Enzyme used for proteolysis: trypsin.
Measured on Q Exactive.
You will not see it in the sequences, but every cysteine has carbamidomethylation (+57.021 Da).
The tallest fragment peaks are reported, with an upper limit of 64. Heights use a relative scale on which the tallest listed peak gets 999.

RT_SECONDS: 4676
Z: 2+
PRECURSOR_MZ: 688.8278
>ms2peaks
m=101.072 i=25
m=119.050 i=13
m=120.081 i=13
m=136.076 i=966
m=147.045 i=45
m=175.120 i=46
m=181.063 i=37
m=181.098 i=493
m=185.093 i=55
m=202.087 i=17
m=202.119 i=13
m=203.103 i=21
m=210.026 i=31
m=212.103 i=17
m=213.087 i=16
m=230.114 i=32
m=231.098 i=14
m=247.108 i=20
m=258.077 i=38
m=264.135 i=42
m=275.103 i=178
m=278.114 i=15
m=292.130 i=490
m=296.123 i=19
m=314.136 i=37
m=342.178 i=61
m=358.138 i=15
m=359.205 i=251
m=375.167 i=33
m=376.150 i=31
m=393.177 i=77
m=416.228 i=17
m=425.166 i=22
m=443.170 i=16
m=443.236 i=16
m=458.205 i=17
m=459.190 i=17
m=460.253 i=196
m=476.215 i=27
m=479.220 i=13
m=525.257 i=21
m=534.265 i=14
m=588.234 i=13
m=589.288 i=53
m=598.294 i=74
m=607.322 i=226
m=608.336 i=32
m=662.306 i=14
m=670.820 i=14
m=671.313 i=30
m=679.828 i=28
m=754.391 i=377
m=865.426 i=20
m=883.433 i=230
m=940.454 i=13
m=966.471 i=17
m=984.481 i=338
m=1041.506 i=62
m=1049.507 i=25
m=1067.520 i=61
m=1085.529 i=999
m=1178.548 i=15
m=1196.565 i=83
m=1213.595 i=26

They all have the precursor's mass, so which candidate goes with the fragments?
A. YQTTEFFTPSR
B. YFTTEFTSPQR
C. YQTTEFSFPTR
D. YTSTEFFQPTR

A, which is YQTTEFFTPSR. Totals of matched b and y ions: 11 for A, 2 for B, 9 for C and 2 for D.

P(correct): 0.99
Annotation:
- y9, 1085.529
- immonium Y, 136.076
- b2, 292.130
- y6, 754.391
- y8, 984.481
- y3, 359.205
- y7, 883.433
- y5, 607.322
- y4, 460.253
- b2-NH3, 275.103
- y10-NH3, 1196.565
- b3, 393.177
- y10-H2O++, 598.294
- y3-NH3, 342.178
- y9-H2O, 1067.520
- internal PS, 185.093
- y1, 175.120
- a2, 264.135
- b3-H2O, 375.167
- internal QT, 230.114
- b3-NH3, 376.150
- parent-H2O++, 679.828
- b4-H2O, 476.215
- y10, 1213.595
- immonium Q, 101.072
- internal TT, 203.103
- y7-H2O, 865.426
- internal QT-H2O, 212.103
- y8-H2O, 966.471
- internal TE-H2O, 213.087
- y9-H2O++, 534.265
- internal TE, 231.098
- immonium F, 120.081
- internal QT-CO, 202.119